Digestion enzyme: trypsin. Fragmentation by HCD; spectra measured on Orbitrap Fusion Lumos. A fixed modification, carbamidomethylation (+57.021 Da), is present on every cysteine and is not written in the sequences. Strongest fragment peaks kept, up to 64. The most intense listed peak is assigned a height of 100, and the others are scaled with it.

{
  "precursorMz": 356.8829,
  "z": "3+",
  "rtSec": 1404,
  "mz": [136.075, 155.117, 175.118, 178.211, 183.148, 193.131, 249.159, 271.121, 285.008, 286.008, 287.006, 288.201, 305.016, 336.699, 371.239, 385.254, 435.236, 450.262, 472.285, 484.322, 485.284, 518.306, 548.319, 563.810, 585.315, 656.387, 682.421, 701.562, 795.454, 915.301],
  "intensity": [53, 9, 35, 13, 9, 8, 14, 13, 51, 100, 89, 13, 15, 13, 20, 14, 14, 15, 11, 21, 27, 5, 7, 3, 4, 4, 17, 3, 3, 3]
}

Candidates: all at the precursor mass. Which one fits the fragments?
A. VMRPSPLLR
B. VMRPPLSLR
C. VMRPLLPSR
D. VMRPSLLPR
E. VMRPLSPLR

VMRPLSPLR, candidate E. The b and y ions that match come to 4 for A, 4 for B, 4 for C, 5 for D and 7 for E.

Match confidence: 99%
Peak assignments:
175.12	y_1
193.13	y_3++
288.20	y_2
385.25	y_3
472.29	y_4
485.28	y_8++
682.42	y_6